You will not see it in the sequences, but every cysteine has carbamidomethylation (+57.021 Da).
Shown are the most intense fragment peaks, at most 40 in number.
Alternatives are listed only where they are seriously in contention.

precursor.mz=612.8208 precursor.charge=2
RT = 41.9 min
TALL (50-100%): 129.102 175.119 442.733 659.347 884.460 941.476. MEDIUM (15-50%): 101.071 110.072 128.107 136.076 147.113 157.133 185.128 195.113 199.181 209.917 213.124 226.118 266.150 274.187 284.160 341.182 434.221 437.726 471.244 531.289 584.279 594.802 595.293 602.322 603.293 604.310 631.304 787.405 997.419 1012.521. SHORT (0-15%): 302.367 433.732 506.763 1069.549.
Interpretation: (+42.01)-LGAGPQGAQEVR (firm)
Formula: C51H85N17O18
Precursor error: +1.0 ppm
Matched intensity: 69%
Backbone bonds with an ion: 9 of 11
Protein match: Ribosomal protein S6 kinase alpha-4 (RPS6KA4, O75676)
Location: 285-296
Organism: Homo sapiens
Neutral mass: 1223.627 Da
Fragment ions: [(659.347, "y6"), (442.733, "y8^2"), (884.460, "y8"), (175.119, "y1"), (941.476, "y9"), (195.113, "b2-H2O"), (1012.521, "y10"), (213.124, "b2"), (471.244, "y9^2"), (434.221, "y8-NH3^2"), (604.310, "precursor-NH3^2"), (128.107, "a1"), (787.405, "y7"), (284.160, "b3"), (274.187, "y2"), (531.289, "y4"), (101.071, "imm Q"), (226.118, "int. PQ"), (602.322, "y5"), (185.128, "a2"), (266.150, "b3-H2O"), (341.182, "b4"), (433.732, "y8-H2O^2"), (506.763, "y10^2")]

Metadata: Source species: Homo sapiens. Sample conditions: material: cultured breast cancer cells. Digestion: trypsin. Fragmentation was done with HCD.